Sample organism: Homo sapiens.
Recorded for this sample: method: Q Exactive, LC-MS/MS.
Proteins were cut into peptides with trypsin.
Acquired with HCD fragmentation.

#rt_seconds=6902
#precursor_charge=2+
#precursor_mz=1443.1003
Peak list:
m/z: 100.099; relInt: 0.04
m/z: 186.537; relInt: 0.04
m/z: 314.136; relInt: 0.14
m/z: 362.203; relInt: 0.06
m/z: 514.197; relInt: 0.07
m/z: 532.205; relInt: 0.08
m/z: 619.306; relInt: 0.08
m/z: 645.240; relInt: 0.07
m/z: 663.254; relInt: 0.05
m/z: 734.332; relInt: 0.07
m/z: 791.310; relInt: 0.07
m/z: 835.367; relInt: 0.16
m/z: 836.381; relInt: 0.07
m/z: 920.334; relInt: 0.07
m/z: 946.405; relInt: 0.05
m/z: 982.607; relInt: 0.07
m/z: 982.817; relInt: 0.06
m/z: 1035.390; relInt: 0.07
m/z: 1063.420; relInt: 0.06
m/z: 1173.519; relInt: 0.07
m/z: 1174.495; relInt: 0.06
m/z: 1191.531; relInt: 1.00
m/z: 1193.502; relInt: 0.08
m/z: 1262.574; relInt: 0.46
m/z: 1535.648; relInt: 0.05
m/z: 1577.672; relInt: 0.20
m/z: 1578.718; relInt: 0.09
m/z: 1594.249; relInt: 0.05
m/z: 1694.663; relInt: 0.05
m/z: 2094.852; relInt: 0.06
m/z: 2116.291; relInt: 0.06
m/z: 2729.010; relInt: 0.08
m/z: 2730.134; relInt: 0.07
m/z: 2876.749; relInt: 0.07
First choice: SPEMSMQEDC(+57.02)ISDIAPMQTDEQTNK
Match confidence: 99%
Other possibilities: none found
Modifications: carbamidomethylation on C10
Formula: C114H185N31O48S4
Bonds covered: 12 of 24
From protein: Protein O-GlcNAcase (OGA, O60502)
Protein positions: 511-535
Species: Homo sapiens
Residues the ladder does not order: S1-E3, M4-S5, C10-I14, P16-Q18, E21-Q22, T23-K25
Matched peaks:
314.136 → b3
362.203 → y3
514.197 → b5-H2O
532.205 → b5
619.306 → y5
645.240 → b6-H2O
663.254 → b6
734.332 → y6
791.310 → b7
835.367 → y7
920.334 → b8
946.405 → y8-NH3
1035.390 → b9
1173.519 → y10-H2O
1174.495 → y10-NH3
1191.531 → y10
1262.574 → y11
1694.663 → b15